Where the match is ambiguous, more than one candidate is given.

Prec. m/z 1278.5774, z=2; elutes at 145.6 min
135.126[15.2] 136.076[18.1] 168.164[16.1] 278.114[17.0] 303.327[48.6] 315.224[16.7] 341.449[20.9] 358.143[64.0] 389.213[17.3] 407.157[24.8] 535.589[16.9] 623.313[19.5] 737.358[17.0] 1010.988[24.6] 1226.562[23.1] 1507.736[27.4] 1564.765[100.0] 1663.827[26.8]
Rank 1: YNEEPMEVGPLAC[Carbamidomethyl]MVVNYAAGNK, 0.90
Elemental formula: C110H170N28O36S3
Calculated mass: 2555.1495 Da
Bond coverage: 10 of 22
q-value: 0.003
Observed mass: 2555.140 Da
Peak labels:
136.076 → imm. Y
278.114 → b(2)
358.143 → internal EPM
389.213 → y(4)
407.157 → b(3)
623.313 → y(6)
737.358 → y(7)
1010.988 → y(19)^2
1226.562 → y(11)
1507.736 → y(14)
1564.765 → y(15)
1663.827 → y(16)

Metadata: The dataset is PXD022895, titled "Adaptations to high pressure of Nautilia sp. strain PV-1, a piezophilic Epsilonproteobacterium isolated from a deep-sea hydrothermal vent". Sample species: Nautilia sp. PV-1. Recorded for this sample: strain: PV-1; material: cells; genome: NZ_CP026530. The proteins underwent trypsin digestion. Note that the instrument was Q Exactive HF.